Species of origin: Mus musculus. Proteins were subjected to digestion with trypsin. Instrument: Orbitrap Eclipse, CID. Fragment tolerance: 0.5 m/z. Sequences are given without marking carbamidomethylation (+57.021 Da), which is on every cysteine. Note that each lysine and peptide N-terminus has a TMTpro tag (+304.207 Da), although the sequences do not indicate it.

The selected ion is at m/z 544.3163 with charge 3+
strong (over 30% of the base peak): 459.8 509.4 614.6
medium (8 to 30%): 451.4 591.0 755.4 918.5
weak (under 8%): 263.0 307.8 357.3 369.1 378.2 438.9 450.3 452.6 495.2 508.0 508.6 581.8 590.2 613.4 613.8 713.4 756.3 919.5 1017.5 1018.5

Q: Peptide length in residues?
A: Residues: 8.

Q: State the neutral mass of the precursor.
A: 1629.927 Da, which is the difference m/z − 1.00728 multiplied by 3.

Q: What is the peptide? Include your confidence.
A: SYSIYVYK
P(correct): 0.99
Alternatives: none

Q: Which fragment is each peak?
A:
307.8,y_2++
357.3,y_3++
438.9,y_4++
451.4,y_1
459.8,b_5++
509.4,b_6++
591.0,b_7++
614.6,y_2
713.4,y_3
755.4,b_4
756.3,b_4 iso1
918.5,b_5
919.5,b_5 iso1
1017.5,b_6
1018.5,b_6 iso1